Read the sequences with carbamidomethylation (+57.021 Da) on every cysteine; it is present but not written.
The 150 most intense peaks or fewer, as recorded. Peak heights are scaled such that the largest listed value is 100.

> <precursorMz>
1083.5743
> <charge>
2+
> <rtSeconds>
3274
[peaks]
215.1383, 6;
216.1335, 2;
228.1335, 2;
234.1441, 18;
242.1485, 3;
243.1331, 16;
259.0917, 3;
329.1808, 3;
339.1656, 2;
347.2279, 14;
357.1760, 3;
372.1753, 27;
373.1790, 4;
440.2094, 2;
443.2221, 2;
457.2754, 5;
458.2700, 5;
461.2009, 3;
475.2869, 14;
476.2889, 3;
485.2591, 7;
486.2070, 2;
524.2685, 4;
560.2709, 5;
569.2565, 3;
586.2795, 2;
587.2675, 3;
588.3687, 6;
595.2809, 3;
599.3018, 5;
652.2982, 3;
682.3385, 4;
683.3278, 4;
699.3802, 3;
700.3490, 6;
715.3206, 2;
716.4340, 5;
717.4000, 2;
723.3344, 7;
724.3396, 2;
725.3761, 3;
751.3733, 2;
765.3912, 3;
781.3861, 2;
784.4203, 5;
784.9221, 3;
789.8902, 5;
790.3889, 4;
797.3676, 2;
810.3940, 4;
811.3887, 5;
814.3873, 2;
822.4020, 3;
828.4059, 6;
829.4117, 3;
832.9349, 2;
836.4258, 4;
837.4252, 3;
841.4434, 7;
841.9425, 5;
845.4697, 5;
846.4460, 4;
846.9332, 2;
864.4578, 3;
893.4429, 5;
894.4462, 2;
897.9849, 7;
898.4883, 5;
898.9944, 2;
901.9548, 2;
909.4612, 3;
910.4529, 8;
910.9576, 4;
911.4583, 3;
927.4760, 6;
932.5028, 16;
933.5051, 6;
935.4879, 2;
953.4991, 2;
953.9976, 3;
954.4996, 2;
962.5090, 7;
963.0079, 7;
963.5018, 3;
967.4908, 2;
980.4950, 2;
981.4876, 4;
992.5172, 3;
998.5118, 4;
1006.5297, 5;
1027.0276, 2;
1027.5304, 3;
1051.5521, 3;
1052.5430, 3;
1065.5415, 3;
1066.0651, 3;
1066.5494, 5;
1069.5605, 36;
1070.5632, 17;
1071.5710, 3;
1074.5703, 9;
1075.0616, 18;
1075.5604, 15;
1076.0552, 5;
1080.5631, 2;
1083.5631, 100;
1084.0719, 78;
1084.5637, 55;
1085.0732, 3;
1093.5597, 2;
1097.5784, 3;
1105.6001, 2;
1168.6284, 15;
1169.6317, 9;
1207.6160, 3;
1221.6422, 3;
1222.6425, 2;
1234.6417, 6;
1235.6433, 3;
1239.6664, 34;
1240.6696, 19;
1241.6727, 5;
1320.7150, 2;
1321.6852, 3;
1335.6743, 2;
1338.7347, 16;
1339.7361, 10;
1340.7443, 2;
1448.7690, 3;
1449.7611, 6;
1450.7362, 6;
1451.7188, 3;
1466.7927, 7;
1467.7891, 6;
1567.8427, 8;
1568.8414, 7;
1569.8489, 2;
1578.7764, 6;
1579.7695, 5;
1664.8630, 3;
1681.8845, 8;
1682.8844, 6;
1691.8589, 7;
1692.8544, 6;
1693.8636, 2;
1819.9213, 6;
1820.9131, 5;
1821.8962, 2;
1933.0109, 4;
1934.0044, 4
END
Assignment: IEELNTQVAVHSEQIQISK
Match confidence: 99%
Other candidates: none
Molecular formula: C93H156N26O33; Calculated mass: 2165.1328 Da; Error: +0.6 ppm; Cleavages seen: 17 of 18; Precursor neutral mass: 2165.134 Da; Residues the ladder does not order: S18-K19
Interpreted peaks:
ion	m/z
y9	1069.56
y11	1239.67
b3	372.18
y11 M+1	1240.67
parent-NH3^2	1075.06
y2	234.14
y9 M+1	1070.56
y8	932.50
y12	1338.73
b2	243.13
y10	1168.63
parent-NH3^2 M+1	1075.56
y4	475.29
y3	347.23
y12 M+1	1339.74
parent-H2O^2	1074.57
y10 M+1	1169.63
b16^2	910.45
y14	1567.84
y15	1681.88
y13	1466.79
y17^2	962.51
y17^2 M+1	963.01
y15^2	841.44
y16^2	897.98
b15	1691.86
y14 M+1	1568.84
b4	485.26
b14	1578.78
b15 M+1	1692.85
y5	588.37
b16	1819.92
y13-NH3	1449.76
b11	1234.64
y13 M+1	1467.79
y15 M+1	1682.88
b6	700.35
b8	927.48
a2	215.14
y8 M+1	933.51
b7	828.41
parent-NH3^2 M+2	1076.06
b16 M+1	1820.91
y16^2 M+1	898.49
y4-H2O	457.28
b7-NH3	811.39
y6	716.43
b5	599.30
y7	845.47
y11 M+2	1241.67
y14^2	784.42
y15^2 M+1	841.94
b14^2	789.89
b14 M+1	1579.77
b6-H2O	682.34
b7-H2O	810.39
b9	998.51
b3 M+1	373.18
b17	1933.01
b14^2 M+1	790.39
b16^2 M+1	910.96
b9-NH3	981.49
b6-NH3	683.33
b17 M+1	1934.00
internal QI	242.15
internal LNT	329.18
y18^2 M+1	1027.53
y9 M+2	1071.57
b11 M+1	1235.64
b8-H2O	909.46
y14^2 M+1	784.92
b16^2 M+2	911.46
internal EE	259.09
y17^2 M+2	963.50
b10	1097.58
y13-H2O	1448.77
internal ELN	357.18
y15-NH3	1664.86
y17-H2O^2 M+1	954.00
b7 M+1	829.41
y4 M+1	476.29
y9-H2O	1051.55
internal NTQV	443.22
b9-H2O	980.50
y16^2 M+2	898.99
y12 M+2	1340.74
y15-NH3^2	832.93
y14 M+2	1569.85
y17-H2O^2	953.50
b16-NH3^2	901.95
y2-H2O	216.13
b10-NH3	1080.56
y18^2	1027.03
internal LN	228.13
b15 M+2	1693.86
internal ELN-H2O	339.17
y12-H2O	1320.72
y17-H2O^2 M+2	954.50

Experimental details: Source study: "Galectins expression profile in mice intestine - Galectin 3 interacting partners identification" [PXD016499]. Species: Mus musculus. Experimental condition: strain: C57BL/6; material: jejunum enterocytes. Enzyme: trypsin. Fragmentation technique: HCD.